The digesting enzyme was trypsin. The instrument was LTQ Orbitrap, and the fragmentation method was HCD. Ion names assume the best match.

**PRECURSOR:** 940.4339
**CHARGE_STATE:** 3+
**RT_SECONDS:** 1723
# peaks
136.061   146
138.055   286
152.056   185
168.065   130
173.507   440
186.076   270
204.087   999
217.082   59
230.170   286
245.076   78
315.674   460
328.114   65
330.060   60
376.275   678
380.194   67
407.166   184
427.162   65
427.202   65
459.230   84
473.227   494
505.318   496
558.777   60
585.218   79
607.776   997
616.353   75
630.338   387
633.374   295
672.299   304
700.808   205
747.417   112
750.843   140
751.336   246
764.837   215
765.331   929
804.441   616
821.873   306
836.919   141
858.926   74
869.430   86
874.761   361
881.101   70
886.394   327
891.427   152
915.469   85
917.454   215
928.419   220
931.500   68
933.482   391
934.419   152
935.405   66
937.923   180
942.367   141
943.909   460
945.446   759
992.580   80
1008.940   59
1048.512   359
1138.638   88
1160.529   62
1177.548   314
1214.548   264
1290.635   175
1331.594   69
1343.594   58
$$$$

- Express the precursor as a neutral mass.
  From (m/z − 1.00728) × 3 we get 2818.280 Da.

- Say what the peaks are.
  y1 376.275, y2 505.318, y3 633.374, y4 747.417, y5 804.441, y6 933.482, y7 1048.512, y8 1177.548, y9 1290.635, y15++ 937.923, b3 630.338, b3++ 315.674, b4++ 380.194, b6 945.446, b6++ 473.227, b9 1214.548, b9++ 607.776, b10 1343.594, b10++ 672.299, b11++ 700.808, b12++ 765.331, b13++ 821.873, b14++ 886.394, b15++ 943.909, y3-NH3 616.353, y6-H2O 915.469, y8-NH3 1160.529, b6-NH3 928.419, a6 917.454, internal-ED-CO 217.082, internal-ED 245.076, internal-PGDEGQ[Deamidated] 585.218, cleaved tag 230.170

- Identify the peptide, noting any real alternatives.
  [TMT6plex]-REDEGEPGDEGQ[Deamidated]LEDEGNQEK[TMT6plex], 0.99

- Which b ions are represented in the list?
  b3, b4, b6, b9, b10, b11, b12, b13, b14 and b15.

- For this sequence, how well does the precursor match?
  The theoretical value, m/z 940.4334, yields a relative error of +0.6 ppm.

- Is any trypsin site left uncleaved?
  Yes; the enzyme missed 1, after R1.

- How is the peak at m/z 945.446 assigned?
  Identity of m/z 945.446: b6 - the first 6 residues (REDEGE), charge 1+.